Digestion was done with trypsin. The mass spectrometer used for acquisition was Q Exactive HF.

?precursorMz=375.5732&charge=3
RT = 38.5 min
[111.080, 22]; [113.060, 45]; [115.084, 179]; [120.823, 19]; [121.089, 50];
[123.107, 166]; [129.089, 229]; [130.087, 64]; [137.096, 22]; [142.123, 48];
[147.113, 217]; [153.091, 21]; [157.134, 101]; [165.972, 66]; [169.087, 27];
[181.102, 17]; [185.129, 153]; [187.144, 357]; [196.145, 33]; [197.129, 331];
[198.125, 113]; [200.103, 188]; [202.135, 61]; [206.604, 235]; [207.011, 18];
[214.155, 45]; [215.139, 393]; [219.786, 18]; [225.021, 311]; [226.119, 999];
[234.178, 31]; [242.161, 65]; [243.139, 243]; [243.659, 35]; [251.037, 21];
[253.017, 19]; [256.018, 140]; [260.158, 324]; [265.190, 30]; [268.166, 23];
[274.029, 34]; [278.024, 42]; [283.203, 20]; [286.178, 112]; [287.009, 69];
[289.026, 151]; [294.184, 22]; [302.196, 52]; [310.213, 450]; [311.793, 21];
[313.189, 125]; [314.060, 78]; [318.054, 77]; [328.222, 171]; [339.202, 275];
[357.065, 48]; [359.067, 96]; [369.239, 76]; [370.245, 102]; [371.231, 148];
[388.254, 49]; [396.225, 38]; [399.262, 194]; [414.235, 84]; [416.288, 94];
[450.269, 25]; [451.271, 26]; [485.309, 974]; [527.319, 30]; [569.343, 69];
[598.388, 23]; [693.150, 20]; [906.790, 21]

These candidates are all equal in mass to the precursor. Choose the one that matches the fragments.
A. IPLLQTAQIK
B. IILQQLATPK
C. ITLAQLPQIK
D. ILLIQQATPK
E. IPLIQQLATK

C, which is ITLAQLPQIK. b and y ions with a match: 2 for A, 1 for B, 8 for C, 1 for D and 1 for E.

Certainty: 0.99
Peak assignments: 130.09 y1-NH3, 147.11 y1, 187.14 a2, 197.13 b2-H2O, 215.14 b2, 268.17 int TLA-H2O, 286.18 int TLA, 310.21 b3-H2O, 313.19 int LAQ, 328.22 b3, 339.20 int QLP, 370.25 y3-H2O, 371.23 y3-NH3, 388.25 y3, 399.26 b4, 414.24 int TLAQ, 485.31 y4, 527.32 b5, 598.39 y5